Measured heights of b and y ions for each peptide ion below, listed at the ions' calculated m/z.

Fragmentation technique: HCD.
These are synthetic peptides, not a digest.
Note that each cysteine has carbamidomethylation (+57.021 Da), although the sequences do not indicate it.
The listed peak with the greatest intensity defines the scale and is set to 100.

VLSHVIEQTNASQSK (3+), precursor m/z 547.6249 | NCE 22
147.113	3	y1
213.160	19	b2
234.145	10	y2
260.640	2	y5++
317.661	15	y6++
325.205	4	b6++
362.203	4	y3
368.185	24	y7++
389.727	18	b7++
432.215	12	y8++
437.251	7	b4
449.235	49	y4
453.756	51	b8++
496.736	6	y9++
504.280	34	b9++
520.273	74	y5
553.278	3	y10++
561.301	15	b10++
596.820	23	b11++
634.315	100	y6
649.403	26	b6
671.341	1	y12++
714.857	37	y13++
735.363	65	y7
747.881	2	b14++
771.400	14	y14++
778.446	44	b7
863.422	10	y8
906.504	33	b8
992.464	6	y9
1007.552	11	b9
1105.548	3	y10
1121.595	2	b10

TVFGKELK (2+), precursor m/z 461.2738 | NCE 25
147.113	8	y1
201.123	77	b2
260.197	22	y2
348.192	2	b3
361.216	60	y6++
410.750	12	y7++
574.356	15	y5
662.351	8	b6
721.424	100	y6

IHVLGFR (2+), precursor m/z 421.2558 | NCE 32
175.119	13	y1
251.150	46	b2
350.219	13	b3
364.714	52	y6++
379.209	11	y3
492.293	60	y4
591.361	100	y5
728.420	6	y6

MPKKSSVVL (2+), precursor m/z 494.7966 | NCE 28
132.102	27	y1
229.101	8	b2
231.170	44	y2
357.195	6	b3
379.715	12	b7++
380.750	12	y7++
429.249	100	b8++
485.290	5	b4
572.323	2	b5
632.398	10	y6
659.354	5	b6
758.423	53	b7
760.493	21	y7
857.545	58	y8

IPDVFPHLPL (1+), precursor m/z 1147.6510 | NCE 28
342.239	3	y3
425.239	2	b4
479.298	2	y4
572.308	9	b5
576.350	29	y5
669.361	1	b6
723.419	5	y6
806.420	37	b7
822.487	3	y7
919.504	100	b8
937.514	3	y8
1016.556	2	b9
1034.567	3	y9

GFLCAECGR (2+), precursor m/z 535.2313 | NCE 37
175.119	11	y1
205.097	33	b2
232.140	7	y2
318.181	4	b3
376.644	7	y6++
392.171	26	y3
521.214	25	y4
592.251	67	y5
752.281	100	y6
865.365	37	y7

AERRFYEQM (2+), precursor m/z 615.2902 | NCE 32
150.058	18	y1
201.087	5	b2
257.148	5	b4++
278.117	13	y2
357.188	5	b3
412.214	5	b6++
476.735	50	b7++
513.289	5	b4
515.250	100	y7++
540.765	24	b8++
579.772	8	y8++
873.392	8	y6
952.464	5	b7

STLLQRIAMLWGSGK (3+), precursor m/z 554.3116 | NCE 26
147.113	1	y1
189.087	19	b2
204.134	2	y2
291.166	2	y3
302.171	6	b3
324.179	2	y6++
348.188	9	y4
350.211	6	b6++
389.699	1	y7++
406.753	2	b7++
415.255	3	b4
442.272	4	b8++
507.792	2	b9++
534.267	18	y5
559.811	8	y10++
623.840	38	y11++
647.351	11	y6
680.382	72	y12++
699.415	4	b6
736.924	100	y13++
778.392	14	y7
787.448	5	y14++
812.499	2	b7
849.429	9	y8
883.536	4	b8
1014.576	5	b9
1127.661	2	b10

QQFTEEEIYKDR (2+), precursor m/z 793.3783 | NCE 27
175.119	35	y1
257.124	52	b2
290.146	19	y2
404.193	17	b3
418.241	27	y3
476.740	4	y7++
505.241	4	b4
541.262	6	y8++
581.304	54	y4
591.786	21	y9++
634.283	2	b5
665.320	39	y10++
694.388	32	y5
729.349	17	y11++
763.326	5	b6
823.431	39	y6
892.368	4	b7
952.473	57	y7
1005.452	4	b8
1081.516	47	y8
1168.516	1	b9
1182.564	70	y9
1329.632	100	y10
1411.638	5	b11
1457.691	2	y11

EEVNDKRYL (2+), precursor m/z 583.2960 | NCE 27
132.102	1	y1
259.092	48	b2
295.165	9	y2
347.698	2	y5++
358.161	8	b3
404.719	18	y6++
436.217	6	b7++
451.266	18	y3
454.253	100	y7++
472.204	2	b4
517.749	33	b8++
518.775	32	y8++
579.361	61	y4
587.231	12	b5
694.388	27	y5
715.326	2	b6
808.431	66	y6
871.427	5	b7
907.500	41	y7
1034.490	3	b8
1036.542	2	y8